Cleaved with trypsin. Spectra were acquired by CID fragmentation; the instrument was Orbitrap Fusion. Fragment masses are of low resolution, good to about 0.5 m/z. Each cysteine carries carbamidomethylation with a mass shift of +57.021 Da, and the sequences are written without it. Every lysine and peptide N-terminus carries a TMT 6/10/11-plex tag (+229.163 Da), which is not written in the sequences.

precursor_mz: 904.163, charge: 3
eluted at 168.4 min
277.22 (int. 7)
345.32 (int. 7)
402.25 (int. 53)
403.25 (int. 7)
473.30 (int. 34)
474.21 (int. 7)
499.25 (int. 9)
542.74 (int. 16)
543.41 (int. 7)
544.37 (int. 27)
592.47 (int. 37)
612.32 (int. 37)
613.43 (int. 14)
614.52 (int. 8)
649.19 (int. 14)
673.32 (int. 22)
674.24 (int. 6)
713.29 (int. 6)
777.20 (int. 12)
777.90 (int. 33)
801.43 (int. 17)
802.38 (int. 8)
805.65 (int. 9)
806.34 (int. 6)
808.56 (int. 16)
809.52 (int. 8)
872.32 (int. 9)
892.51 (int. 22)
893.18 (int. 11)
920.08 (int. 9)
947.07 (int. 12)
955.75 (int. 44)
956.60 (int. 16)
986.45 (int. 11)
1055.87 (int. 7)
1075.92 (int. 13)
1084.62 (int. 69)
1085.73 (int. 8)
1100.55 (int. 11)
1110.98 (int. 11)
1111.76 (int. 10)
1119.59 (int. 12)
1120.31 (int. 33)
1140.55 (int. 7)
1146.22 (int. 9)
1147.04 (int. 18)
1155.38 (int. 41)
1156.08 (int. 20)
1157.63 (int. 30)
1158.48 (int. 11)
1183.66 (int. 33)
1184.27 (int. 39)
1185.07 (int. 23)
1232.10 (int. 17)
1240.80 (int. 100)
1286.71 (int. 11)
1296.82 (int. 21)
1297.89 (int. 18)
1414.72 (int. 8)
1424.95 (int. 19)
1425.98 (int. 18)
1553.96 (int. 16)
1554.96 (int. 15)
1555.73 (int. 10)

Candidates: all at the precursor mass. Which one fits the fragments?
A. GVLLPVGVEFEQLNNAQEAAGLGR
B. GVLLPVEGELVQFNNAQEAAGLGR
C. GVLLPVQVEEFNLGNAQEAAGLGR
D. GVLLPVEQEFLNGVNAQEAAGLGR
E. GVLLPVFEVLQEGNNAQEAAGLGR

It is E, GVLLPVFEVLQEGNNAQEAAGLGR.

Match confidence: 99%
Interpreted peaks: 345.32 (y3), 402.25 (y4), 403.25 (y4 M+1), 473.30 (y5), 474.21 (y5 M+1), 499.25 (b3), 544.37 (y6), 592.47 (b9++), 612.32 (b4), 613.43 (b4 M+1), 673.32 (y7), 674.24 (y7 M+1), 777.90 (b12++), 801.43 (y8), 802.38 (y8 M+1), 806.34 (b13++), 808.56 (b6), 809.52 (b6 M+1), 872.32 (y9), 920.08 (b15++), 955.75 (b16++ or b7), 986.45 (y10), 1100.55 (y11), 1119.59 (b19++), 1140.55 (y12-NH3), 1146.22 (b20-H2O++), 1155.38 (b20++), 1157.63 (y12), 1158.48 (y12 M+1), 1183.66 (b21++ or b9), 1286.71 (y13), 1296.82 (b10), 1297.89 (b10 M+1), 1414.72 (y14), 1424.95 (b11), 1425.98 (b11 M+1), 1553.96 (b12), 1554.96 (b12 M+1)